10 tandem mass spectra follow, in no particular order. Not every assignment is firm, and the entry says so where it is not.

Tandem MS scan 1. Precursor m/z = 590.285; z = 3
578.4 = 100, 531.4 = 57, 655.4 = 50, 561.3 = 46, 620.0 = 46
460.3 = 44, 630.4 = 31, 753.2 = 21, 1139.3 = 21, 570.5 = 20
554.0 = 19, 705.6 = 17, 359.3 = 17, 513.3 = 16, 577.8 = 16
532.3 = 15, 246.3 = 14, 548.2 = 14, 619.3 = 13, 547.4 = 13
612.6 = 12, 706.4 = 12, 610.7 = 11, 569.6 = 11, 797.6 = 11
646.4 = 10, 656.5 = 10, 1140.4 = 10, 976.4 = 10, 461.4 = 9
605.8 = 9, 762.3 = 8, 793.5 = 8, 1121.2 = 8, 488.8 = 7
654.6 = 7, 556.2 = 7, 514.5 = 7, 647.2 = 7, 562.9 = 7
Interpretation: AC[Propionamide]SQARAYSQATSTPR
ID confidence: 0.40
Fragment matches:
b2 246.3
y4 460.3
y4 M+1 461.4
y5 561.3
b10++ 569.6
y11++ 619.3
y14++ 762.3

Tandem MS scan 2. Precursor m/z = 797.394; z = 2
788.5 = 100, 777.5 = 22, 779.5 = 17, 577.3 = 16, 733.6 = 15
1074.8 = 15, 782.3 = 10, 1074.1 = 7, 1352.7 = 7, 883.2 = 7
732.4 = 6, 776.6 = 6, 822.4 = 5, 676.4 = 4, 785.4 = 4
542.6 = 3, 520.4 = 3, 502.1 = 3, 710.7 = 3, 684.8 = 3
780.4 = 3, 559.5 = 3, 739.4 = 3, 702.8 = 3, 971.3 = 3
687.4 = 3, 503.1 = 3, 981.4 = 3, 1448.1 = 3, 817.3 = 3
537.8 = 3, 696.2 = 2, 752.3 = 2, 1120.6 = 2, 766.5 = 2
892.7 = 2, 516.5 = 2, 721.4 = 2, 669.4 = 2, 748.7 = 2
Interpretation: QIDM[Dioxidation]PSITVGSQTGK
ID confidence: 0.85
Modifications: dioxidation on M4; Formula: C65H112N18O26S; Bond coverage: 5 of 14; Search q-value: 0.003
Fragment matches:
y6 577.3
b6-NH3 687.4
y14++ 733.6
y8 777.5
p-H2O++ 788.5
b7 817.3
y11 1074.8
y13 1352.7

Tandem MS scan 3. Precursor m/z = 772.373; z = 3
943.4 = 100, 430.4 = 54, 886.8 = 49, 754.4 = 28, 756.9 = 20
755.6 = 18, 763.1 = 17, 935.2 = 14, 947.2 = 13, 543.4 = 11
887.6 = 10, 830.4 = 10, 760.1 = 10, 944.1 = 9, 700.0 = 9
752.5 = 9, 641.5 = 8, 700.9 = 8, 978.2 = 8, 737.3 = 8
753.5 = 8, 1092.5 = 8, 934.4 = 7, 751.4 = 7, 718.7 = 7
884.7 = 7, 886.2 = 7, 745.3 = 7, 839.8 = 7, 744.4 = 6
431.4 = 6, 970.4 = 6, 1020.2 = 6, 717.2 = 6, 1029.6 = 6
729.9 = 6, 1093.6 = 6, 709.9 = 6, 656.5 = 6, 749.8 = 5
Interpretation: EFVAN[Deamidated]GQYDGTSFIEILPEGK
ID confidence: 0.60
Alternatives: EFIANGMFDGTSFIEILPEGK (0.10); EFVANGQ[Deamidated]YDGTSFIEILPEGK (0.10)
Fragment matches (best match):
y4 430.4
y4 M+1 431.4
y5 543.4
y6 656.5
b14-H2O++ 756.9
b15++ 830.4
b16++ 886.8
y17++ 935.2
b17++ 943.4
y19++ 1020.2

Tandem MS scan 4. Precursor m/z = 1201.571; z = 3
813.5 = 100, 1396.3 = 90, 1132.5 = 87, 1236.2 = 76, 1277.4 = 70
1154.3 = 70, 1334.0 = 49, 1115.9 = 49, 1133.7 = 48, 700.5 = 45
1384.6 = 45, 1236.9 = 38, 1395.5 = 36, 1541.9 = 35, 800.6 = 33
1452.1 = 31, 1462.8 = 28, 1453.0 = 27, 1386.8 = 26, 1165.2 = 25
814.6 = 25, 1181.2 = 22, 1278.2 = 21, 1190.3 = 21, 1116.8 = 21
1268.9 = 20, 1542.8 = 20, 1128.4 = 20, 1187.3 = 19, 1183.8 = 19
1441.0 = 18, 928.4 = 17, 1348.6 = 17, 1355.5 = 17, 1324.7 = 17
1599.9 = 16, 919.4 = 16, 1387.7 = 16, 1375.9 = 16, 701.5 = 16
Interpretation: unassigned

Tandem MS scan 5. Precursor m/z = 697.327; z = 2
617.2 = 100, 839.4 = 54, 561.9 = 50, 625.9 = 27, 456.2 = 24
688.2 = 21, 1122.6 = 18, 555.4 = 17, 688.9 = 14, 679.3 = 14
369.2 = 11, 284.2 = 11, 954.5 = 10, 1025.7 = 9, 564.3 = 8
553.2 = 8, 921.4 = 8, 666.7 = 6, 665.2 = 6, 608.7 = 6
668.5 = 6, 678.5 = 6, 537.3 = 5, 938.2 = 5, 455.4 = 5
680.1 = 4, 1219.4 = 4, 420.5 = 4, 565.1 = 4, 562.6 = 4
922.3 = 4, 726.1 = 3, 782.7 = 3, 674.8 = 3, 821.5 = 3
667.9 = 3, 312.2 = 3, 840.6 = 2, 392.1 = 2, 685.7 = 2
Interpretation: [Formyl]-DQPADGNLVSGHR
ID confidence: 0.90
Modifications: formylation on the N-terminus; Formula: C56H88N20O22; Bond coverage: 10 of 12; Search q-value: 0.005
Fragment matches:
y2 312.2
b3 or y3 369.2
y8++ 420.5
y4 456.2
y5 555.4
y11++ 561.9
y12++ 625.9
y6 668.5
p-H2O++ 688.2
y8 or b8 839.4
b9-NH3 921.4
b9-NH3 M+1 922.3
y9 954.5
y10 1025.7
y11 1122.6
b12 1219.4

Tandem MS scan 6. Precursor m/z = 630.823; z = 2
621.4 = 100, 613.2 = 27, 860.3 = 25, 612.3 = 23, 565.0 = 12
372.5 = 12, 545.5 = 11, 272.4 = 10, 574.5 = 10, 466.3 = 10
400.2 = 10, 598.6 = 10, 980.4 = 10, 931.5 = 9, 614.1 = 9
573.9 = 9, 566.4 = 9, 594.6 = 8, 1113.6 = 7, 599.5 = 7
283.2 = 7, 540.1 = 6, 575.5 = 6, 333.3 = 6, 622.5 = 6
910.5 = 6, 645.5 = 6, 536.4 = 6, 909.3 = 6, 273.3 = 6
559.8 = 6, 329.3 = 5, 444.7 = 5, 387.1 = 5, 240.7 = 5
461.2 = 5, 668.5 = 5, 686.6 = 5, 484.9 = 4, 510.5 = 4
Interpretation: IGGTAGTQLQADK with an M+1 precursor
ID confidence: 0.90
Modifications: none; Formula: C52H90N16O20; Bond coverage: 8 of 12
Fragment matches:
b4 329.3
y3 333.3
b5 400.2
y4 461.2
y9++ 466.3
y11-H2O++ 536.4
y11++ 545.5
y12-H2O++ 565.0
y12++ 573.9
y5 574.5
p-H2O++ 621.4
b8-H2O 668.5
b8 686.6
y8 860.3
b10-NH3 910.5
y9 931.5
b11-H2O 980.4
b12 1113.6

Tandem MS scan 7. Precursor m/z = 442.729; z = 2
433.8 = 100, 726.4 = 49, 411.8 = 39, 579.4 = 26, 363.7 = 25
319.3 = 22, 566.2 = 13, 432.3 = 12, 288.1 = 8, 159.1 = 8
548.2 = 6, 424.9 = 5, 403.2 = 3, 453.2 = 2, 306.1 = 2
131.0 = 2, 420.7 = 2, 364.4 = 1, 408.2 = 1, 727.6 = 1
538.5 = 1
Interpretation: GTFFLN[Deamidated]GK
ID confidence: 0.95
Modifications: deamidation on N6; Formula: C42H61N9O12; Bond coverage: 4 of 7; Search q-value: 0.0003
Fragment matches:
b2 159.1
b3-H2O 288.1
y3 319.3
y6++ 363.7
y4 432.3
p-H2O++ 433.8
b4 453.2
b5-H2O 548.2
b5 566.2
y5 579.4
y6 726.4
y6 M+1 727.6

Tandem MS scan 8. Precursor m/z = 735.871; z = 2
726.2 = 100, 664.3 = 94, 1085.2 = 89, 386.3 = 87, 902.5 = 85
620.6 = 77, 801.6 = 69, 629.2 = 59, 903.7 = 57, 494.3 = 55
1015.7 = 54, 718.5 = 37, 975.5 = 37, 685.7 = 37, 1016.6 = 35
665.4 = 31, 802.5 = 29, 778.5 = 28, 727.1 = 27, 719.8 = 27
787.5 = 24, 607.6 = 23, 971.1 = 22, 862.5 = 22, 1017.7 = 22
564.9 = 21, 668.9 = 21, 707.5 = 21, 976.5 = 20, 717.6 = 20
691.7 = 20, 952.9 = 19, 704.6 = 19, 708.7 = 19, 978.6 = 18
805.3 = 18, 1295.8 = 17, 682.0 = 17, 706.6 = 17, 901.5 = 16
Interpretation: none found

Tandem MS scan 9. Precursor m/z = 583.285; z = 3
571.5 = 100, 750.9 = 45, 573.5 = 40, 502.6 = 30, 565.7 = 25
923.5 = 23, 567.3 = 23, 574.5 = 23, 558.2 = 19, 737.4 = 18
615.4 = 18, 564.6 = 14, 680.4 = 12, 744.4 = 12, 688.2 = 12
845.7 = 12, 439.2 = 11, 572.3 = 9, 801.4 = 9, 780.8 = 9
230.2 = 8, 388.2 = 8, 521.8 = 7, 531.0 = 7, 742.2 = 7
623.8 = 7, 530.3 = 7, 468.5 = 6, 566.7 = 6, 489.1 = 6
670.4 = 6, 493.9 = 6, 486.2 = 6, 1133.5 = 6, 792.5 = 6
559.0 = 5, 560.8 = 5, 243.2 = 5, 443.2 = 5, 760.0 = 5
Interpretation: TQN[Deamidated]GQSASQTEINLQK
ID confidence: 0.80
Alternatives: TQNGQ[Deamidated]SASQTEINLQK (0.15)
The site of the modification is ambiguous.
Fragment matches (best match):
b2 230.2
b9-H2O++ 443.2
b10-H2O++ 493.9
b10++ or y4 502.6
y9-H2O++ 521.8
b5 530.3
y9++ 531.0
b11-H2O++ or y10-NH3++ 558.2
b11++ 567.3
y5 615.4
b12++ 623.8
b7-H2O 670.4
b7 688.2
b14++ 737.4
y6 744.4
y14-H2O++ 750.9
y14++ 760.0
b15-H2O++ 792.5
b15++ 801.4
y7 845.7
b11 1133.5

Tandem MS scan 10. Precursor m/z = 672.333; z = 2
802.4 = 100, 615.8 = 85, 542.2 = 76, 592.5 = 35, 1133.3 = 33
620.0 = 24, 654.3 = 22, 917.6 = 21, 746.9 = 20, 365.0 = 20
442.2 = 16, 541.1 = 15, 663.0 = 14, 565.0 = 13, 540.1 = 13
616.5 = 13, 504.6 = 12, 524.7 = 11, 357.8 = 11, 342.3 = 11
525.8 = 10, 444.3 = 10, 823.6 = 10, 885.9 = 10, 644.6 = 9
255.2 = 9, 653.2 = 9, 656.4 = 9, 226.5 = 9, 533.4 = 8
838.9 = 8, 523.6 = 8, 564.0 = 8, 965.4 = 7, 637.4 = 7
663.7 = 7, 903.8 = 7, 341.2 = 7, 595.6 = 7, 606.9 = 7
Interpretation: LPSQ[Deamidated]DPIGSSWR
ID confidence: 0.98
Modifications: deamidation on Q4; Formula: C59H90N16O20; Bond coverage: 6 of 11; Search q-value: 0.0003
Fragment matches:
y9++ 523.6
b5 542.2
y5 592.5
y11-H2O++ 606.9
y11++ 615.8
y7 802.4
y8 917.6
b10-H2O 965.4
y10 1133.3

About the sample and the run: Source organism: Verticillium longisporum. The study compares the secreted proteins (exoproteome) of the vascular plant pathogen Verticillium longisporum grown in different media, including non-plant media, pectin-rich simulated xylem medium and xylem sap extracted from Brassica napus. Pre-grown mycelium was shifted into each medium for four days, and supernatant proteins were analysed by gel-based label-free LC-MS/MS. Experimental condition: strain: Vl43; material: culture supernatant (exoproteome); medium: simulated xylem medium; time: 4 days in test medium after 4 days pre-culture. Proteins were proteolysed with trypsin. MS/MS on LTQ Orbitrap Velos, fragmentation by CID. Expect fragment mass errors of up to 0.5 m/z.